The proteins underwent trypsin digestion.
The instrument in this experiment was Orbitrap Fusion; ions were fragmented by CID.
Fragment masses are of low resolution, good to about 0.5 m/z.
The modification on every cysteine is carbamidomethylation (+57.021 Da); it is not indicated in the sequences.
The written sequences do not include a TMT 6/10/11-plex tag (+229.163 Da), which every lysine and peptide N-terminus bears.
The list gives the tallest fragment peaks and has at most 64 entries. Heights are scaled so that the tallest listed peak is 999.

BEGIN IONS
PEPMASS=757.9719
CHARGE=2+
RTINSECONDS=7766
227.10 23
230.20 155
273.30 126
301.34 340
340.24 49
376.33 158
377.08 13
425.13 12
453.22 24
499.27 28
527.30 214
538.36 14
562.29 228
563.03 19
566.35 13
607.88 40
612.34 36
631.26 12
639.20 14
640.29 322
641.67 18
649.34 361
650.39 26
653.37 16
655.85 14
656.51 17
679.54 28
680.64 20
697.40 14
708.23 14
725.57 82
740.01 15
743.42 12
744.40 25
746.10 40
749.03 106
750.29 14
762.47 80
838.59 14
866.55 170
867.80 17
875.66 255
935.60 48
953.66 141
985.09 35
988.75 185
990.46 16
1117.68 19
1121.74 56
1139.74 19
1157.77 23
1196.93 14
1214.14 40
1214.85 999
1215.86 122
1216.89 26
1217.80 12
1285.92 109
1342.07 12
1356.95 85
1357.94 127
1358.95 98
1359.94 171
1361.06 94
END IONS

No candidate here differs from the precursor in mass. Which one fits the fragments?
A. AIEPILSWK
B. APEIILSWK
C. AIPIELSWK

Candidate B: APEIILSWK.

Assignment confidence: confident
Peak assignments:
273.30	a1
301.34	b1
376.33	y1
499.27	a3
527.30	b3
562.29	y2
607.88	y8++
612.34	a4
640.29	b4
649.34	y3
650.39	y3 iso1
725.57	a5
744.40	y4-H2O
749.03	prec-H2O++
762.47	y4
866.55	b6
875.66	y5
935.60	b7-H2O
953.66	b7
988.75	y6
1121.74	b8-H2O
1139.74	b8
1214.85	y8
1215.86	y8 iso1